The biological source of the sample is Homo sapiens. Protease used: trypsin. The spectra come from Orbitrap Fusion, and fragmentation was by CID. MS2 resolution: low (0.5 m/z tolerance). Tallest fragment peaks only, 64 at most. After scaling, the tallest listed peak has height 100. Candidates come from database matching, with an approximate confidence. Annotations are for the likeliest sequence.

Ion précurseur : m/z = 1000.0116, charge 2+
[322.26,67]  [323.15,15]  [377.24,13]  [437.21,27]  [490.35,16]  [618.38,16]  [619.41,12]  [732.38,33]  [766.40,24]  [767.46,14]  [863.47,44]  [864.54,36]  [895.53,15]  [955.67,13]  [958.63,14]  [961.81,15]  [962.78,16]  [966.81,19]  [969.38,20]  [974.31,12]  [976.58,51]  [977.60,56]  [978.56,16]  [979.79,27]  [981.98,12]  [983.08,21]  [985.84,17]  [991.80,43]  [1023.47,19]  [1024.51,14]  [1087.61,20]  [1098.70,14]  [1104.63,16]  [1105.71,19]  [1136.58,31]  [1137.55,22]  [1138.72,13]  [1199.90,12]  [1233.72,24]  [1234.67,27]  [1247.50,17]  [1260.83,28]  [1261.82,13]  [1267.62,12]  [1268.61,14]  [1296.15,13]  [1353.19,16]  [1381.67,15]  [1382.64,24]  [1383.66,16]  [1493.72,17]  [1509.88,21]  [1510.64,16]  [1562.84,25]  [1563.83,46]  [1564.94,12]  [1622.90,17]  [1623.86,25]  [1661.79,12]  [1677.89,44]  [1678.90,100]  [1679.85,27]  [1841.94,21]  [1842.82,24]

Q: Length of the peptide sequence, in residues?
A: Number of residues: 14.

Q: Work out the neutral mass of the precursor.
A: The m/z less the proton mass (1.00728), all multiplied by 2, is 1998.009 Da.

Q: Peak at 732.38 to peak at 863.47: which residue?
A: The gap comes to 131.09. The residue that fits is methionine (M), residue mass 131.04.

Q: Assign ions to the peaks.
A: {"y2 +FR": 322.26, "y3 +D": 437.21, "y6 +TLD": 766.40, "y7 +E": 895.53, "y8 +Q": 1023.47, "y9 +I": 1136.58, "y10 +M": 1267.62, "y11 +N": 1381.67, "y13 +IQ": 1622.90, "b1 +(tmt)-F": 377.24, "b2 +I": 490.35, "b3 +Q": 618.38, "b4 +N": 732.38, "b5 +M": 863.47, "b6 +I": 976.58, "b7 +Q": 1104.63, "b8 +E": 1233.72, "b11 +TLD": 1562.84, "b12 +D": 1677.89, "b6-H2O": 958.63, "b7-NH3": 1087.61, "y6 isotope": 767.46, "y8 isotope": 1024.51, "y9 isotope": 1137.55}

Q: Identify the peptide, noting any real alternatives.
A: (tmt)-FIQNMIQETLDDFR, 0.99